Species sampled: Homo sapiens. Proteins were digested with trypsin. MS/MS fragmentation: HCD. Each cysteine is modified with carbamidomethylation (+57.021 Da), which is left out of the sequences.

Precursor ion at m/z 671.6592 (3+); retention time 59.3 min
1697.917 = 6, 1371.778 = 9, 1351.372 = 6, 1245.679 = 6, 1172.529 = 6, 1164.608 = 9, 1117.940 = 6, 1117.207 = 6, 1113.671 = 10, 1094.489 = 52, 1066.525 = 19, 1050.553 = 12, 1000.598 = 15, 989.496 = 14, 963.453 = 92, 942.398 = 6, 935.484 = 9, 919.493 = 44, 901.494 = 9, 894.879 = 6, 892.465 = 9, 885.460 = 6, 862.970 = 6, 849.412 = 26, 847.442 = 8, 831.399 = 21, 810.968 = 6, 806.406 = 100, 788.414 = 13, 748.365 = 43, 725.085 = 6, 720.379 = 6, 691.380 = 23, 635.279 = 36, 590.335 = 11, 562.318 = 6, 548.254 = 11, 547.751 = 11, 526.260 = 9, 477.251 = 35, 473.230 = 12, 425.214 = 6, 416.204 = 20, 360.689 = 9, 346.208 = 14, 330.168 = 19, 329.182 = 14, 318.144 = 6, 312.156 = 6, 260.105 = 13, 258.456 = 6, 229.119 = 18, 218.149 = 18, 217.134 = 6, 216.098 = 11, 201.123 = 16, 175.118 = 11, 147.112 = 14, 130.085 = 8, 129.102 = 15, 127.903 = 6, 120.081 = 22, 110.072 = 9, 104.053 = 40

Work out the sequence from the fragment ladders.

The neutral mass is 2011.956 Da for the 3+ precursor at m/z 671.6592.

The y series goes from the C-terminus, and its starting value is water plus a proton (19.018):
y1 147.112: +128.094 = K
y2 218.149: +71.037 = A
y3 346.208: +128.059 = Q
y4 477.251: +131.043 = M
y5 590.335: +113.084 = L/I
y6 691.380: +101.045 = T
y7 806.406: +115.026 = D
y8 919.493: +113.087 = L/I
Spacing between the final y ion and MH+: 1093.47 = unidentified residues

b ions: N-terminus first, starting mass one proton (1.007):
b 548.254: +547.247 = unidentified residues
b 635.279: +87.025 = S
b 748.365: +113.086 = L/I
b 849.412: +101.047 = T
b 963.453: +114.041 = N
b 1094.489: +131.036 = M

From these steps alone: (547.247 Da)SLTNMLDTLMQAK. I and L are not distinguished.

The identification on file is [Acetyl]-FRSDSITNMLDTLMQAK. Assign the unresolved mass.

[Acetyl]-FRSD accounts for the 547.247 gap (calc. 547.239).
Its calculated mass is 2011.971 Da, and the precursor gives 2011.956.

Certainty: probable
Fragment ions:
y1: 147.112
y2: 218.149
y3: 346.208
y4: 477.251
y5: 590.335
y6: 691.380
y7: 806.406
y8: 919.493
b4: 548.254
b5: 635.279
b5²⁺: 318.144
b6: 748.365
b7: 849.412
b7²⁺: 425.214
b8: 963.453
b9: 1094.489
b9²⁺: 547.751
y1-H2O: 129.102
y1-NH3: 130.085
y2-NH3: 201.123
y3-NH3: 329.182
y8-H2O: 901.494
b7-H2O: 831.399
b7-H2O²⁺: 416.204
b8-H2O²⁺: 473.230
int TN: 216.098
int LD: 229.119
int MQ: 260.105
int LDT-H2O: 312.156
int LDT: 330.168
imm(M): 104.053
imm(F): 120.081